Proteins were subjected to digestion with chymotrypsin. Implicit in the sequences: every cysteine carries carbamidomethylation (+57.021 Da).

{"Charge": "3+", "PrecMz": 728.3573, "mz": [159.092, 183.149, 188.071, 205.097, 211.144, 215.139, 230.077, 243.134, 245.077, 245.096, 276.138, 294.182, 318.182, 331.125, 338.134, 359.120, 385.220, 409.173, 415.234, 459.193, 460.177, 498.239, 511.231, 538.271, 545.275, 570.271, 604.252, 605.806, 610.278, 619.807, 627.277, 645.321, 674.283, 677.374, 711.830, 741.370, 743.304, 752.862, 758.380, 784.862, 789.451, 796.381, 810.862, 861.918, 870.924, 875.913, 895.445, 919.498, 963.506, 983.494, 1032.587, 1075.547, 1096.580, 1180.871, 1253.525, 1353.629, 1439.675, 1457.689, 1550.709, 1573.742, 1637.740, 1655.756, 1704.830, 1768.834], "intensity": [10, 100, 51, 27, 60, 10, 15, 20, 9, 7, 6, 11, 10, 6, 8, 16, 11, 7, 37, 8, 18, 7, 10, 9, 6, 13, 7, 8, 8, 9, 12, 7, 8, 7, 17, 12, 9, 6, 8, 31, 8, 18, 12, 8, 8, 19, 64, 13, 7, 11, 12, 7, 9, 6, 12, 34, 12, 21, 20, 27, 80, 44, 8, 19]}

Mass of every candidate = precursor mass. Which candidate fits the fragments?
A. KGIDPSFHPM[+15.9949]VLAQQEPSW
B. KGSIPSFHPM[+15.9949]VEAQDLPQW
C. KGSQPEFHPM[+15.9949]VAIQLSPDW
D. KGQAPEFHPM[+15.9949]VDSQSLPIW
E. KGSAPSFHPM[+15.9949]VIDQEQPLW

Answer: D, KGQAPEFHPM[+15.9949]VDSQSLPIW. Matched b and y ions by option: 1 for A, 1 for B, 1 for C, 12 for D and 5 for E.

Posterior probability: 99%
Fragment assignments:
- 159.092: immonium W
- 183.149: internal LP-CO
- 205.097: y1
- 211.144: internal LP
- 245.096: internal PM[+15.9949]
- 318.182: y2
- 331.125: internal DSQ
- 385.220: b4
- 415.234: y3
- 459.193: internal PM[+15.9949]VD
- 511.231: internal PEFH
- 570.271: b10²⁺
- 619.807: b11²⁺
- 674.283: internal PM[+15.9949]VDSQ
- 711.830: b13-H2O²⁺
- 758.380: b7
- 784.862: b14²⁺
- 875.913: b16-H2O²⁺
- 895.445: b8
- 1353.629: b12
- 1550.709: b14-H2O
- 1637.740: b15-H2O
- 1655.756: b15
- 1704.830: b16-CH4SO
- 1768.834: b16